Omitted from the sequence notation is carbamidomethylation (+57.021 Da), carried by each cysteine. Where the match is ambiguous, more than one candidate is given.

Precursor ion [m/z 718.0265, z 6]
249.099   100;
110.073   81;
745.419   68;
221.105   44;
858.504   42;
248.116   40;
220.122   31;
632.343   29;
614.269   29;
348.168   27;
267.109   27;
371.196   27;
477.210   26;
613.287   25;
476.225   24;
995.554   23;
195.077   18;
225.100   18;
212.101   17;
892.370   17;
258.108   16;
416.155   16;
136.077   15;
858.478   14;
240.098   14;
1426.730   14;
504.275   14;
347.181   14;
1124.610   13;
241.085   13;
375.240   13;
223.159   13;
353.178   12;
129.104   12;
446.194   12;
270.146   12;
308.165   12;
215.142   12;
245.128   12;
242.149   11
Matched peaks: 375.240: y3 +LSR | 504.275: y4 +E | 632.343: y5 +Q | 745.419: y6 +L | 858.504: y7 +L | 995.554: y8 +H | 1124.610: y9 +E | 1426.730: y12 +STN | 245.128: y2-NH3 | 248.116: b2-H2O | 249.099: b2-NH3 | 347.181: b3-H2O | 348.168: b3-NH3 | 476.225: b4-H2O | 477.210: b4-NH3 | 613.287: b5-H2O | 614.269: b5-NH3 | 892.370: b7-NH3 | 446.194: b7-H2O++ | 225.100: int(SH) | 240.098: int(QE-H2O) | 242.149: int(IQ) | 258.108: int(QE) | 267.109: int(EH) | 416.155: int(HYD) | 110.073: H immonium | 136.077: Y immonium
Potential peptides:
1) QHVEHYDKIQELTQM[Oxidation]LQESHSSLVSTNEHLLQELSR 60%
2) something unlisted 40%

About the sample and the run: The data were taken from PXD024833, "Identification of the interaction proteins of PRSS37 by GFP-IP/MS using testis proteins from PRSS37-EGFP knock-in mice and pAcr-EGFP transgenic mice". Organism: Mus musculus. Conditions of this sample: material: testis; genotype: pAcr-EGFP transgenic; extract: anti-GFP immunoprecipitation. Cleaved with trypsin. The experiment used TripleTOF 5600 as its mass spectrometer.